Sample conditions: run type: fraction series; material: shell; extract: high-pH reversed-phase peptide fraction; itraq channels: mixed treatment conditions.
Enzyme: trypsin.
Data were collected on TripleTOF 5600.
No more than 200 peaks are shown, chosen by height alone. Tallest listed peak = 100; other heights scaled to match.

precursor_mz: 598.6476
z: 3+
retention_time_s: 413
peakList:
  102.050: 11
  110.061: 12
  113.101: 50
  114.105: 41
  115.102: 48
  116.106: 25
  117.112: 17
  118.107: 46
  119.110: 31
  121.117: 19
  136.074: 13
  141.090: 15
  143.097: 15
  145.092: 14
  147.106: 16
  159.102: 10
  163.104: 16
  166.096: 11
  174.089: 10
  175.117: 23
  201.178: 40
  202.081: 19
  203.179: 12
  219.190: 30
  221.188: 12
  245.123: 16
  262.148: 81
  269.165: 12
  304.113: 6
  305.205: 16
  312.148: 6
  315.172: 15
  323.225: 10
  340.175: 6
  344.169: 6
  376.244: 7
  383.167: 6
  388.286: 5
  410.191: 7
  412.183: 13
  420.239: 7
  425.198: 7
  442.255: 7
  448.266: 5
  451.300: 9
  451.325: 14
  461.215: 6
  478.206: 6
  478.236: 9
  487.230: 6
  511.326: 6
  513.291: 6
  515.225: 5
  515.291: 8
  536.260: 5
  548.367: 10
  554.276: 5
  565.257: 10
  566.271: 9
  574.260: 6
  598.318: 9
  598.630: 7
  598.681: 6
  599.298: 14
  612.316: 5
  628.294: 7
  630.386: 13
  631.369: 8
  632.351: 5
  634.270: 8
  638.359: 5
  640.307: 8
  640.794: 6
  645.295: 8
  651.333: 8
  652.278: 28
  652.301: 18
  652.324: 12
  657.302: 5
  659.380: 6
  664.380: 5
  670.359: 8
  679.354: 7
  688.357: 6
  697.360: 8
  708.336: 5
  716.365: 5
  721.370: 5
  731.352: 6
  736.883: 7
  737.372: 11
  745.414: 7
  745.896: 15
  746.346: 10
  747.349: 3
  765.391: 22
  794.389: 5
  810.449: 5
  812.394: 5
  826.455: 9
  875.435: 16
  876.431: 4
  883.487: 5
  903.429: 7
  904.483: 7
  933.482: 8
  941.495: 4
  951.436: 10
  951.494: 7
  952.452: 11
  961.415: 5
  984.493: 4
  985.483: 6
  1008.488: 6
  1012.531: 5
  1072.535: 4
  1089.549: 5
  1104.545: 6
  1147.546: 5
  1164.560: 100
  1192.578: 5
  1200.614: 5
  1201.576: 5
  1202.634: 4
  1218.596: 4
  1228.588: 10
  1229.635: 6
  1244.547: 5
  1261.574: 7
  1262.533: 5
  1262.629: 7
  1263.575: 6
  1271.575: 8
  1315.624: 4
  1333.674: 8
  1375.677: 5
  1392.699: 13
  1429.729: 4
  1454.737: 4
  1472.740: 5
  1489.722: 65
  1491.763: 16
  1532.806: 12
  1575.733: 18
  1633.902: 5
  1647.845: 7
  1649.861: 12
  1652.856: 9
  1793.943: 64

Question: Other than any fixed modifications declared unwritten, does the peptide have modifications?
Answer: Yes, as follows: an iTRAQ 8-plex tag on the N-terminus.

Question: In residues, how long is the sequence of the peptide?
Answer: Its length is 14 residues.

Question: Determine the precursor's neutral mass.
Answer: Multiplying (m/z − 1.00728) by 3 gives a neutral mass of 1792.921 Da.

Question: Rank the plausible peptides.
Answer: (itraq8)-PIDGRGEISSSESR
Reliability: 99%

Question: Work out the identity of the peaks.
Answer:
reporter ion	114.105
reporter ion	115.102
reporter ion	116.106
reporter ion	117.112
reporter ion	118.107
reporter ion	119.110
reporter ion	121.117
y1	175.117
y2-17	245.123
y2	262.148
b6-17^2	442.255
y4	478.236
b7^2	515.291
y10^2	554.276
y5	565.257
y11-17^2	574.260
b3	630.386
y6-18	634.270
y12^2	640.307
y6	652.301
y7	765.391
b6-17	883.487
y9	951.436
b7-17	1012.531
y10-18	1089.549
y11-17	1147.546
y11	1164.560
y12-18	1261.574
y13-17	1375.677
y13	1392.699
b12	1532.806
parent	1793.943

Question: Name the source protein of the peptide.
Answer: ATP synthase subunit alpha, chloroplastic (atpA, A0A191UJ70), residues 115 to 128 (other genes whose proteins hold it: 2).

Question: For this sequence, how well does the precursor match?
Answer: The deviation from the calculated m/z of 598.6480 is -0.7 ppm.

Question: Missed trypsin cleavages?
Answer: missed=1; after R5.